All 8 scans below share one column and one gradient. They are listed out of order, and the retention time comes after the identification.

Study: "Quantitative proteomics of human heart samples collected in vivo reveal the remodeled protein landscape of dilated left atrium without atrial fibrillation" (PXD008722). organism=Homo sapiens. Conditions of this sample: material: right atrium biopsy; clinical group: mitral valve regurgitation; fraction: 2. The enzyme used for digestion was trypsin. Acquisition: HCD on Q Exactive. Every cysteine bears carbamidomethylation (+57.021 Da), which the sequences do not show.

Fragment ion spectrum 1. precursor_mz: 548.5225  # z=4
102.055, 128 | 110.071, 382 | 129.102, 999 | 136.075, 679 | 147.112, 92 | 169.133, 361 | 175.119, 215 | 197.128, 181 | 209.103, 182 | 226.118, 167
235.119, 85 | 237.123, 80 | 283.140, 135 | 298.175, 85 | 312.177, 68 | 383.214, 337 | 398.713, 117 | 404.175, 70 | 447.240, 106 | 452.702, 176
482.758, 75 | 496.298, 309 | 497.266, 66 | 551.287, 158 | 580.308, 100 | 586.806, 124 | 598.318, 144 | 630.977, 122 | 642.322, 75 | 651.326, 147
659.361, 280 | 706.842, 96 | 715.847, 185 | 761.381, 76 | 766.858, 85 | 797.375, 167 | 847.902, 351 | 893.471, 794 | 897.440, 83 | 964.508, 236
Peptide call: GDKPVTYEEAHAPHYIAHR, probability 0.99
Labelled peaks: y1 at 175.12; y2 at 312.18; y3 at 383.21; y4 at 496.30; y5 at 659.36; y6(2+) at 398.71; y7 at 893.47; y7(2+) at 447.24; y8 at 964.51; y8(2+) at 482.76; y9(2+) at 551.29; y10(2+) at 586.81; y11(2+) at 651.33; y12(2+) at 715.85; y13(2+) at 797.38; y14(2+) at 847.90; y15(2+) at 897.44; y16(3+) at 630.98; b5 at 497.27; b6 at 598.32; b7 at 761.38; b14(2+) at 766.86; y11-H2O(2+) at 642.32; y12-H2O(2+) at 706.84; b3-H2O at 283.14; b6-H2O at 580.31; internal PV-CO at 169.13; internal PV at 197.13; internal AH at 209.10; internal PH at 235.12; internal PVT at 298.18; imm(E) at 102.06; imm(H) at 110.07; imm(Y) at 136.08
Eluted at 19.3 min

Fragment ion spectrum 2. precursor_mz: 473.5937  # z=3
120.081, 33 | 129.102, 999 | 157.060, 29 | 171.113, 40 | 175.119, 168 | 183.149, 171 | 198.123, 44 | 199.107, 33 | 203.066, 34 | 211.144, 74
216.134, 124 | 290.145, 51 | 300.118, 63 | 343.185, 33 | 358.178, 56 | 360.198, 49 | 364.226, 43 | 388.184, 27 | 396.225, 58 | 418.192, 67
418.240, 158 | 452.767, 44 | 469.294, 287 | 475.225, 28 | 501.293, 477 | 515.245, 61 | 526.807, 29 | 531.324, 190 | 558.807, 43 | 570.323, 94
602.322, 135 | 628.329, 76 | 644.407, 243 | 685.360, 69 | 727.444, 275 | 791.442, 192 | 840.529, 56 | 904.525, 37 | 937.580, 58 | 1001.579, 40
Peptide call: SKSDPIM[Oxidation]LLKDR, probability 0.98
Labelled peaks: y1 at 175.12; y2 at 290.15; y3 at 418.24; y4 at 531.32; y5 at 644.41; y6 at 791.44; y6(2+) at 396.23; y7 at 904.53; y7(2+) at 452.77; y8 at 1001.58; y8(2+) at 501.29; y9(2+) at 558.81; y10(2+) at 602.32; b2 at 216.13; b4 at 418.19; b5 at 515.25; b6 at 628.33; b7(2+) at 388.18; y6-CH4SO at 727.44; y6-CH4SO(2+) at 364.23; y7-CH4SO at 840.53; y8-CH4SO at 937.58; y8-CH4SO(2+) at 469.29; y9-CH4SO(2+) at 526.81; y10-CH4SO(2+) at 570.32; b2-H2O at 198.12; b2-NH3 at 199.11; internal PI-CO at 183.15; internal SD at 203.07; internal PI at 211.14; internal SDP at 300.12; internal PIM[Oxidation] at 358.18
Eluted at 27.6 min

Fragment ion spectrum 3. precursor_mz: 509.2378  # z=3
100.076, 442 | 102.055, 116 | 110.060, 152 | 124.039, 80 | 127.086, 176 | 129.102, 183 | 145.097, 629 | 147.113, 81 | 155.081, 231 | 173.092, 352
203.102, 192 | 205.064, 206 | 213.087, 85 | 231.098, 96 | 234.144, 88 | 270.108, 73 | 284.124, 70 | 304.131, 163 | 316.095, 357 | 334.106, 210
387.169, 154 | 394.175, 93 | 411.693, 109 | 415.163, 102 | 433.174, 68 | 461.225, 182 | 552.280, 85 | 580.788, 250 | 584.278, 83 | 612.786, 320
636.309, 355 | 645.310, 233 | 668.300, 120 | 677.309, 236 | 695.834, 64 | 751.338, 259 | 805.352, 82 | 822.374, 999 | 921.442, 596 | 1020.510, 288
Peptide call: ATEGM[Oxidation]VVADKNCSK, probability 0.99
Labelled peaks: y1 at 147.11; y2 at 234.14; y3 at 394.18; y5 at 636.31; y6 at 751.34; y7 at 822.37; y7(2+) at 411.69; y8 at 921.44; y8(2+) at 461.23; y9 at 1020.51; y10(2+) at 584.28; y11(2+) at 612.79; y12(2+) at 677.31; b2 at 173.09; y1-H2O at 129.10; y7-NH3 at 805.35; y10-CH4SO(2+) at 552.28; y11-CH4SO(2+) at 580.79; y12-CH4SO(2+) at 645.31; y12-H2O(2+) at 668.30; b2-H2O at 155.08; b3-H2O at 284.12; a2 at 145.10; internal TE-CO at 203.10; internal GM[Oxidation] at 205.06; internal TE-H2O at 213.09; internal TE at 231.10; internal GM[Oxidation]V at 304.13; internal EGM[Oxidation]-H2O at 316.10; internal EGM[Oxidation] at 334.11; internal EGM[Oxidation]V at 433.17; imm(E) at 102.06
Eluted at 9.3 min

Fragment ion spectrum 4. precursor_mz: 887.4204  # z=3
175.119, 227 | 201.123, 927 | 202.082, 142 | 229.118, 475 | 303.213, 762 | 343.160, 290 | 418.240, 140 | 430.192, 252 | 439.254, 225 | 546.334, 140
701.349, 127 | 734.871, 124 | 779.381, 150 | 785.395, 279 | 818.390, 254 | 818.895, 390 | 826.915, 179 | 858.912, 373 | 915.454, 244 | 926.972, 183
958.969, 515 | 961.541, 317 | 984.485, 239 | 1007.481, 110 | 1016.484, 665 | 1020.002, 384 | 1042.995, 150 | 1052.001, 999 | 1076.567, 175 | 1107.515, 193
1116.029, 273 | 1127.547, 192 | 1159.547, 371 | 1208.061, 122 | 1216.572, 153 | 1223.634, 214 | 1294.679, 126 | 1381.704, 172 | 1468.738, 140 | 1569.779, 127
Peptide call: DLNSQADSLM[Oxidation]TSSAFDTSQVKDKR, probability 0.99
Labelled peaks: y1 at 175.12; y2 at 303.21; y3 at 418.24; y4 at 546.33; y8 at 961.54; y9 at 1076.57; y10 at 1223.63; y11 at 1294.68; y12 at 1381.70; y13 at 1468.74; y13(2+) at 734.87; y14 at 1569.78; y14(2+) at 785.40; y15(2+) at 858.91; y16(2+) at 915.45; y17(2+) at 958.97; y18(2+) at 1016.48; y19(2+) at 1052.00; y20(2+) at 1116.03; y21(2+) at 1159.55; y22(2+) at 1216.57; b2 at 229.12; b3 at 343.16; b4 at 430.19; y15-CH4SO(2+) at 826.92; y17-CH4SO(2+) at 926.97; y18-CH4SO(2+) at 984.49; y18-H2O(2+) at 1007.48; y19-CH4SO(2+) at 1020.00; y19-H2O(2+) at 1043.00; y20-NH3(2+) at 1107.52; y21-CH4SO(2+) at 1127.55; y22-NH3(2+) at 1208.06; a2 at 201.12; internal NS at 202.08
Eluted at 34.6 min

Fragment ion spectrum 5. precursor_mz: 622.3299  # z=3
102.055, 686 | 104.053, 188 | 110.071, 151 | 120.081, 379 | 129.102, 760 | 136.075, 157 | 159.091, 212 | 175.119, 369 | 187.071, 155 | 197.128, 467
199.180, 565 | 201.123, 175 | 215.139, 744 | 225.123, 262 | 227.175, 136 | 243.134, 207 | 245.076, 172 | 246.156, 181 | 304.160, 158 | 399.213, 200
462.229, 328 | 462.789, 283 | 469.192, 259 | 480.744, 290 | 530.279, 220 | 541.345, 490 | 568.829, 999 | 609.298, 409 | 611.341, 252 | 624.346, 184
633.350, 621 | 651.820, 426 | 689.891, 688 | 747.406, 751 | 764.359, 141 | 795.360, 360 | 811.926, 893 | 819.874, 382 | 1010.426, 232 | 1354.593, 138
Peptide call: ELEDIEPDRNLPVGLR, probability 0.99
Labelled peaks: y1 at 175.12; y5 at 541.35; y8(2+) at 462.79; y10(2+) at 568.83; y11(2+) at 633.35; y12(2+) at 689.89; y13(2+) at 747.41; y14(2+) at 811.93; b2 at 243.13; y11-H2O(2+) at 624.35; b2-H2O at 225.12; b4-H2O at 469.19; a1 at 102.06; a2 at 215.14; internal PV at 197.13; internal ED at 245.08
Eluted at 45.6 min

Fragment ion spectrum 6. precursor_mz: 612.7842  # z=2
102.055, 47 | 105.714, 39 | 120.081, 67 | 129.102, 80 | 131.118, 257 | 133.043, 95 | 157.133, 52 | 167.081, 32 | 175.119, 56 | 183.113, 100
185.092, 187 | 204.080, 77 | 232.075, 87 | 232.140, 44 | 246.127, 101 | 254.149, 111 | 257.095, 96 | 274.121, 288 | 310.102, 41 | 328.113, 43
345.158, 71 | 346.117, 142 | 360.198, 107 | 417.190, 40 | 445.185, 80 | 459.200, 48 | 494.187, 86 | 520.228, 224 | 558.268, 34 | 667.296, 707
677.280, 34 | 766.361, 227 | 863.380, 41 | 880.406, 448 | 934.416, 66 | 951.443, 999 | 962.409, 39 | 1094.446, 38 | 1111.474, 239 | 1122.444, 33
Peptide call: ICANVFCGAGR, probability 0.99
Labelled peaks: y1 at 175.12; y2 at 232.14; y4 at 360.20; y5 at 520.23; y6 at 667.30; y7 at 766.36; y8 at 880.41; y9 at 951.44; y10 at 1111.47; b2 at 274.12; b3 at 345.16; b4 at 459.20; b5 at 558.27; y8-NH3 at 863.38; y9-NH3 at 934.42; y10-NH3 at 1094.45; a2 at 246.13; internal CA-CO at 204.08; internal CA at 232.08; internal CAN at 346.12; internal CANV at 445.19; imm(F) at 120.08; imm(C(cam)) at 133.04
Eluted at 31.9 min

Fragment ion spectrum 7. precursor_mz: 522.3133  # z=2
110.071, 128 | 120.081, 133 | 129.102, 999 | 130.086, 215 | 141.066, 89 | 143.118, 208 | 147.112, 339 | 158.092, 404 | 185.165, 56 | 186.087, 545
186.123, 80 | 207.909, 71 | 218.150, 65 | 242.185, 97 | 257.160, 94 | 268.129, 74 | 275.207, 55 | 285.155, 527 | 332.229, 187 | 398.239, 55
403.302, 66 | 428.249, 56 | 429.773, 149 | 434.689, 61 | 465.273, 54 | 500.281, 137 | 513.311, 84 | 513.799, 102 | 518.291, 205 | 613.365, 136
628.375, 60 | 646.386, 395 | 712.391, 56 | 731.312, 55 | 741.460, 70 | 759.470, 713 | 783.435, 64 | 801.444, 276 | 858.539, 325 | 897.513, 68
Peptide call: NAVIKADGKK, probability 0.99
Labelled peaks: y1 at 147.11; y2 at 275.21; y3 at 332.23; y5 at 518.29; y6 at 646.39; y7 at 759.47; y8 at 858.54; y8(2+) at 429.77; b2 at 186.09; b3 at 285.16; b4 at 398.24; b7 at 712.39; b9 at 897.51; y1-H2O at 129.10; y1-NH3 at 130.09; y5-H2O at 500.28; y6-H2O at 628.38; y7-H2O at 741.46; b3-NH3 at 268.13; a2 at 158.09; a3 at 257.16; prec-H2O(2+) at 513.31; prec-NH3(2+) at 513.80; internal GK at 186.12; internal IK at 242.19; internal IKAD at 428.25
Eluted at 1.4 min

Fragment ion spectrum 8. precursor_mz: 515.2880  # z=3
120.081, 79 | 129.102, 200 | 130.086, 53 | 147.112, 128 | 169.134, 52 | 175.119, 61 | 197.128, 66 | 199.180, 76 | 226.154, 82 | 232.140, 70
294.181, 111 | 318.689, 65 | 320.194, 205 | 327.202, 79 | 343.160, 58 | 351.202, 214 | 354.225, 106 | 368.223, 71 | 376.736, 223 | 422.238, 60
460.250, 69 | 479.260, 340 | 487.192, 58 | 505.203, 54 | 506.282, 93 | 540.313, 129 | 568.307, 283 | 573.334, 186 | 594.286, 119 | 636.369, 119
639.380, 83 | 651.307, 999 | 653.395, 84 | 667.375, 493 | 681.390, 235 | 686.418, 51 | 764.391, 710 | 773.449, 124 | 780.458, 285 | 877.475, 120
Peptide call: VPKENVLIGDGAGFK, probability 0.99
Labelled peaks: y1 at 147.11; y2 at 294.18; y3 at 351.20; y4 at 422.24; y5 at 479.26; y6 at 594.29; y7 at 651.31; y8 at 764.39; y9 at 877.48; b2 at 197.13; b5 at 568.31; b6 at 667.38; b7 at 780.46; y1-H2O at 129.10; y1-NH3 at 130.09; a2 at 169.13; a5 at 540.31; a6 at 639.38; internal PK at 226.15; internal NVL at 327.20; internal ENV at 343.16; internal PKENVL at 681.39; imm(F) at 120.08
Eluted at 33.7 min